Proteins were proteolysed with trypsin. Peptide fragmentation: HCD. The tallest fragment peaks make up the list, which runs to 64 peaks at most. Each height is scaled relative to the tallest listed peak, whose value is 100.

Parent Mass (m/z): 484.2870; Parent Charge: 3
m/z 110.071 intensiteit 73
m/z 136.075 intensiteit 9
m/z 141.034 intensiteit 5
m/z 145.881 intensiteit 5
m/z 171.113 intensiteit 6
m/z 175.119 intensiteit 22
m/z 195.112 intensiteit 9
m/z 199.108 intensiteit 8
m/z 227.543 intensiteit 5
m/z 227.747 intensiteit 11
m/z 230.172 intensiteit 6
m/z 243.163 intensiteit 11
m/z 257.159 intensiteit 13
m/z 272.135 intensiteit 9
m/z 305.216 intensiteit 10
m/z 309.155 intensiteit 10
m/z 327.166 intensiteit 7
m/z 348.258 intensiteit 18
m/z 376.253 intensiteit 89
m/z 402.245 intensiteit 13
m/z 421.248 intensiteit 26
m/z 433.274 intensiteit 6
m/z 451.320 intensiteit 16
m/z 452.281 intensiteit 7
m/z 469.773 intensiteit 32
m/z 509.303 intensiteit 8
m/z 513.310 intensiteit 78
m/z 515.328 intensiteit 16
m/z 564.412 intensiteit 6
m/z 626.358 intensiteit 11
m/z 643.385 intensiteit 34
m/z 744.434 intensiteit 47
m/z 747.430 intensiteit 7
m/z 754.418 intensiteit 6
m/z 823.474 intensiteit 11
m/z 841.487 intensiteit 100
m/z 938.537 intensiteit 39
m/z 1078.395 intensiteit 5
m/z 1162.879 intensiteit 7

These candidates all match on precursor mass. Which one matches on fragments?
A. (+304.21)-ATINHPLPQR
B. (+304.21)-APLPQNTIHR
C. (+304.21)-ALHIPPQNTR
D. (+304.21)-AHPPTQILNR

D
In terms of matched b and y ions, the counts are 9 for A, 2 for B, 2 for C and 12 for D.

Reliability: 0.99
Peak assignments: 110.071 [H immonium]; 171.113 [int(PT-CO)]; 175.119 [y1+]; 195.112 [int(PP)]; 199.108 [int(PT)]; 257.159 [b2++]; 272.135 [y2-NH3+]; 305.216 [cleaved tag]; 309.155 [int(PTQ-H2O)]; 327.166 [int(PTQ)]; 348.258 [a1+]; 376.253 [b1+]; 402.245 [y3+]; 421.248 [y7++]; 469.773 [y8++]; 513.310 [b2+]; 515.328 [y4+]; 626.358 [y5-NH3+]; 643.385 [y5+]; 744.434 [y6+]; 823.474 [y7-H2O+]; 841.487 [y7+]; 938.537 [y8+]